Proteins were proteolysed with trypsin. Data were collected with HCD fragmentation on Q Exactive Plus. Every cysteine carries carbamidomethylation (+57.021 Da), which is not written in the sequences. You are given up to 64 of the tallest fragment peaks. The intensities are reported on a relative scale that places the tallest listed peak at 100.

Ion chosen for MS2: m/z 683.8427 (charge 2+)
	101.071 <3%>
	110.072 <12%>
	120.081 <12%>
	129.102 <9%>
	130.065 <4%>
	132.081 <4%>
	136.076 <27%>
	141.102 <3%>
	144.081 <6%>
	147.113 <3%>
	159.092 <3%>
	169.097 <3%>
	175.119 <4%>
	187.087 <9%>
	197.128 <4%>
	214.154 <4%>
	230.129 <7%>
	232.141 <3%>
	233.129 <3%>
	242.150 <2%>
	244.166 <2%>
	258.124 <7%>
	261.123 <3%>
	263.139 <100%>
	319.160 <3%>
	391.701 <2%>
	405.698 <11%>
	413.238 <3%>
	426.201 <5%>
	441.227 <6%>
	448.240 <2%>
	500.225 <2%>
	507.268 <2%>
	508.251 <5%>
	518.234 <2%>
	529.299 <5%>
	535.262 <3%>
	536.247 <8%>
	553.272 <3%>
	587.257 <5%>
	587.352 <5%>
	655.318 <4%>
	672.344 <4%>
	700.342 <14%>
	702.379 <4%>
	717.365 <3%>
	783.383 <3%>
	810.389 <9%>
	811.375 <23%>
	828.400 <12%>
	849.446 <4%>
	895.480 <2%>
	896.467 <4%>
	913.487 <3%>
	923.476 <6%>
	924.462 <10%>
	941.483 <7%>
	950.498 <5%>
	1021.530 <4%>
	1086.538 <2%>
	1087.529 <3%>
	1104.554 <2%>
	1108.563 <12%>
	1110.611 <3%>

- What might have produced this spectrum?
  QLSSHFQIYPF
Estimated probability: 99%
Runners-up: none found

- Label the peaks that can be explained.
  101.071 a1, 110.072 immonium H, 120.081 immonium F, 136.076 immonium Y, 214.154 a2, 233.129 int(YP-28), 242.150 b2, 261.123 int(YP), 263.139 y2, 405.698 b7-18^2+, 426.201 y3, 500.225 int(SHFQ), 535.262 b5-18, 536.247 b5-17, 553.272 b5, 672.344 a6, 700.342 b6, 810.389 b7-18, 811.375 b7-17, 828.400 b7, 913.487 a8, 923.476 b8-18, 924.462 b8-17, 941.483 b8, 1086.538 b9-18, 1087.529 b9-17, 1104.554 b9

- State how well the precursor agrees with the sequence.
  The calculated m/z is 683.8431, so the error is -0.7 ppm.

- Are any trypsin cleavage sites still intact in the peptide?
  It has none.

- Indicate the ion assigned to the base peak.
  The peak at m/z 263.139 is assigned to y2, which represents the last 2 residues (PF), charge 1+.

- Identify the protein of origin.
  Ethanolaminephosphotransferase 1 (SELENOI, Q9C0D9), residues 368 to 378.